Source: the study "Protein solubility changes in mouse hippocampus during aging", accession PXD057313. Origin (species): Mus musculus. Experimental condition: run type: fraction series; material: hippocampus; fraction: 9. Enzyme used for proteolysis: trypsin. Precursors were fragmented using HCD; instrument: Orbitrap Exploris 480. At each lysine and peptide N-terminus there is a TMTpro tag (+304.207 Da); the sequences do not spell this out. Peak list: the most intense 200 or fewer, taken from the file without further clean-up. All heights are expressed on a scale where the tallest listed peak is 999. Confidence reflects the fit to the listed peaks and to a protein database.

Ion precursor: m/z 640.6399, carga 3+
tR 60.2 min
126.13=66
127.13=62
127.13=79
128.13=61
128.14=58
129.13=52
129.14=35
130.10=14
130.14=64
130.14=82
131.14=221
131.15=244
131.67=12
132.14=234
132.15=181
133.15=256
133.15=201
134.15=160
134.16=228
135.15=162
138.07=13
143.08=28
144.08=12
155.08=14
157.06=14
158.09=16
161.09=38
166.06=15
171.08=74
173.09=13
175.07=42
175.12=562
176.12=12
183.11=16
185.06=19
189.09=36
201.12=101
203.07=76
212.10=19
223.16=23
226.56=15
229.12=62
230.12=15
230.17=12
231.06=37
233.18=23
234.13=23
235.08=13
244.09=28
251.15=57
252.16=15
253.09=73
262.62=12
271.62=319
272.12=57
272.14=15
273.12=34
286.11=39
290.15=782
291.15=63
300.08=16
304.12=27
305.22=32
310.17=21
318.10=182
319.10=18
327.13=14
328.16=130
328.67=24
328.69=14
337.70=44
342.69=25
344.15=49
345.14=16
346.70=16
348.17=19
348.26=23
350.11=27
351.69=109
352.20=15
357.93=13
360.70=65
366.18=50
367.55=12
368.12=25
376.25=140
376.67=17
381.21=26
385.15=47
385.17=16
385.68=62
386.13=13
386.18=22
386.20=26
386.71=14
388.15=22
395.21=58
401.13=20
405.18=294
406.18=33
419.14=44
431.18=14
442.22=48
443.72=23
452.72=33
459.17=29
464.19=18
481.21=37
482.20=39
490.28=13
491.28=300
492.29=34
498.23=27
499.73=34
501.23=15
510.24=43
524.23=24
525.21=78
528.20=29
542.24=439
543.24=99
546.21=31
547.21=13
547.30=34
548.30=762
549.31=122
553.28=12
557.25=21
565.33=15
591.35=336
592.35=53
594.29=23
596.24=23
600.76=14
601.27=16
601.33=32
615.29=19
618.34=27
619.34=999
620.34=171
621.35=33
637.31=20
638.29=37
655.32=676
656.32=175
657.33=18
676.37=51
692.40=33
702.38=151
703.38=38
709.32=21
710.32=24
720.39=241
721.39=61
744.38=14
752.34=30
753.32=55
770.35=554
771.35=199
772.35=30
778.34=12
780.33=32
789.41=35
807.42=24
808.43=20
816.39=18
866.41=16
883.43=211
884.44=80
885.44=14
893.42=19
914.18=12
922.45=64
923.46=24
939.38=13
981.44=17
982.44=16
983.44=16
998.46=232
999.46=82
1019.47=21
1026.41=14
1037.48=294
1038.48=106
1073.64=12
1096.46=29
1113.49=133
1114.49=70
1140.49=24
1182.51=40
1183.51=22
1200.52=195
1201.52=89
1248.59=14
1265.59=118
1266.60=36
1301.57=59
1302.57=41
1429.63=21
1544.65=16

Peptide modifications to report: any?
Nope.

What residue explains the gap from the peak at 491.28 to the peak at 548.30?
Measured gap 57.02 versus residue mass 57.02: a match to glycine (G).

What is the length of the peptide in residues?
Number of residues: 15.

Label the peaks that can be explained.
y1 at 175.12; y2 at 290.15; y3 at 405.18; y4 at 542.24; y4++ at 271.62; y5 at 655.32; y5++ at 328.16; y6 at 770.35; y6++ at 385.68; y7 at 883.43; y7++ at 442.22; y8 at 998.46; y8++ at 499.73; y9 at 1113.49; y9++ at 557.25; y10 at 1200.52; y10++ at 600.76; y11 at 1301.57; y13 at 1429.63; y14 at 1544.65; b1 at 376.25; b2 at 491.28; b3 at 548.30; b4 at 619.34; b5 at 720.39; b6 at 807.42; b7 at 922.45; b8 at 1037.48; b10 at 1265.59; y1-NH3 at 158.09; y2-H2O at 272.14; y2-NH3 at 273.12; y3-NH3 at 388.15; y4-H2O at 524.23; y4-NH3 at 525.21; y4-H2O++ at 262.62; y5-H2O at 637.31; y5-NH3 at 638.29; y6-H2O at 752.34; y6-NH3 at 753.32; y6-H2O++ at 376.67; y7-NH3 at 866.41; y8-NH3 at 981.44; y9-NH3 at 1096.46; y10-H2O at 1182.51; b4-H2O at 601.33; b5-H2O at 702.38; b6-H2O at 789.41; b8-H2O at 1019.47; a1 at 348.26; a4 at 591.35; a5 at 692.40; internal-AT-H2O at 155.08; internal-TS-CO at 161.09; internal-TS-H2O at 171.08; internal-AT at 173.09; internal-SD-CO at 175.07; internal-SD-H2O at 185.06; internal-TS at 189.09; internal-DL-CO at 201.12; internal-SD at 203.07; internal-LH-CO at 223.16; internal-DL at 229.12; internal-DD at 231.06; internal-DGA at 244.09; internal-LH at 251.15; internal-HD at 253.09; internal-TSD-H2O at 286.11; internal-SDD-H2O at 300.08; internal-TSD at 304.12; internal-SDD at 318.10; internal-DDL at 344.15; internal-DGAT at 345.14; internal-DLH at 366.18; internal-HDD at 368.12; internal-TSDD at 419.14; internal-SDDL at 431.18; internal-DDLD at 459.17; internal-DLHD at 481.21; intact tag at 305.22; reporter ion at 126.13; reporter ion at 127.13; reporter ion at 127.13; reporter ion at 128.13; reporter ion at 128.14; reporter ion at 129.13; reporter ion at 129.14; reporter ion at 130.14; reporter ion at 130.14; reporter ion at 131.14; reporter ion at 131.15; reporter ion at 132.14; reporter ion at 132.15; reporter ion at 133.15; reporter ion at 133.15; reporter ion at 134.15; reporter ion at 134.16; reporter ion at 135.15; y1 isotope at 176.12; internal-DL isotope at 230.12; internal-LH isotope at 252.16; y4++ isotope at 272.12; y2 isotope at 291.15; internal-SDD isotope at 319.10; y5++ isotope at 328.67; y6++ isotope at 386.18; y3 isotope at 406.18; b2 isotope at 492.29; y4 isotope at 543.24; b3 isotope at 549.31; a4 isotope at 592.35; y10++ isotope at 601.27; b4 isotope at 620.34; b4 2nd isotope at 621.35; y5 isotope at 656.32; y5 2nd isotope at 657.33; b5-H2O isotope at 703.38; b5 isotope at 721.39; y6 isotope at 771.35; y6 2nd isotope at 772.35; b6 isotope at 808.43; y7 isotope at 884.44; y7 2nd isotope at 885.44; b7 isotope at 923.46; y8-NH3 isotope at 982.44; y8-NH3 2nd isotope at 983.44; y8 isotope at 999.46; b8 isotope at 1038.48; y9 isotope at 1114.49; y10-H2O isotope at 1183.51; y10 isotope at 1201.52; b10 isotope at 1266.60; y11 isotope at 1302.57

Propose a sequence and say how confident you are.
ADGATSDDLDLHDDR
Assignment confidence: 99%

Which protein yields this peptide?
Tight junction protein 1 (Tjp1, P39447), residues 805 to 819.